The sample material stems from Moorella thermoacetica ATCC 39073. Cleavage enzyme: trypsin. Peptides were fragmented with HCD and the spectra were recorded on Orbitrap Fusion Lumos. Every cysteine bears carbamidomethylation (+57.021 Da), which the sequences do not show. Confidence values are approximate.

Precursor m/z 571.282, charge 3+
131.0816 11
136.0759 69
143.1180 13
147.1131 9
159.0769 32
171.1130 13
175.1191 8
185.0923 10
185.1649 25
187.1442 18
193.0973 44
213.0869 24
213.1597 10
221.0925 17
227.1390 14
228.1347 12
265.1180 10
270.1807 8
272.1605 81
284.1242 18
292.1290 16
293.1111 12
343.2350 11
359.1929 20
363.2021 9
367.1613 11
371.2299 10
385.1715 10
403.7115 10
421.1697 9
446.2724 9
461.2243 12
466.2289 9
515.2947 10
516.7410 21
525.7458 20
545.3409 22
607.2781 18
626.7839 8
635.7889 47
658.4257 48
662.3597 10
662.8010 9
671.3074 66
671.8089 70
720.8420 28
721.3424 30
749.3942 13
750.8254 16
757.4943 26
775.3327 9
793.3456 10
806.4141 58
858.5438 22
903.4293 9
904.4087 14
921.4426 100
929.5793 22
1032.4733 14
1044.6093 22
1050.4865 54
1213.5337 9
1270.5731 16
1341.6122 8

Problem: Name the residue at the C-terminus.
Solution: The residue is lysine (K).

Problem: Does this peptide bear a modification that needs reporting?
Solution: No reportable modification.

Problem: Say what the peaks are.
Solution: 147.1131 is y1 +K, 359.1929 is y3 +PD, 515.2947 is y4 +R, 749.3942 is y6 +SF, 806.4141 is y7 +G, 403.7115 is y7 2+, 921.4426 is y8 +D, 461.2243 is y8 2+, 525.7458 is y9 2+ +E, 607.2781 is y10 2+ +Y, 1270.5731 is y11 +G, 635.7889 is y11 2+, 1341.6122 is y12 +A, 671.3074 is y12 2+, 720.8420 is y13 2+ +V, 159.0769 is b2 +TG, 272.1605 is b3 +L, 371.2299 is b4 +V, 903.4293 is y8-H2O, 904.4087 is y8-NH3, 516.7410 is y9-H2O 2+, 626.7839 is y11-H2O 2+, 662.8010 is y12-NH3 2+, 1032.4733 is b11-H2O, 131.0816 is a2, 343.2350 is a4, 143.1180 is internal GL-CO, 171.1130 is internal GL, 185.0923 is internal PD-CO, 185.1649 is internal LV-CO, 193.0973 is internal GY-CO, 213.0869 is internal PD, 213.1597 is internal LV, 221.0925 is internal GY, 228.1347 is internal VAG, 265.1180 is internal YE-CO, 270.1807 is internal GLV, 292.1290 is internal AGY, 293.1111 is internal YE, 421.1697 is internal AGYE, 136.0759 is imm. Y, 671.8089 is y12 2+ isotope, 721.3424 is y13 2+ isotope

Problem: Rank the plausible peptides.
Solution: TGLVAGYEDGSFRPDK, 0.99

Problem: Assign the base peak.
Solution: Identity of m/z 921.4426: y8 - the last 8 residues (DGSFRPDK), charge 1+.

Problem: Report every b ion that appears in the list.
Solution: b2, b3 and b4.

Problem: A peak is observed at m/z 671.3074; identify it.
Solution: The peak at m/z 671.3074 is the ion y12 2+, which here means the last 12 residues (AGYEDGSFRPDK), charge 2+.

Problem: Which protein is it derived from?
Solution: SLH domain-containing protein (Moth_0188, Q2RM16), residues 653 to 668 (not unique: other genes encoding it, 2).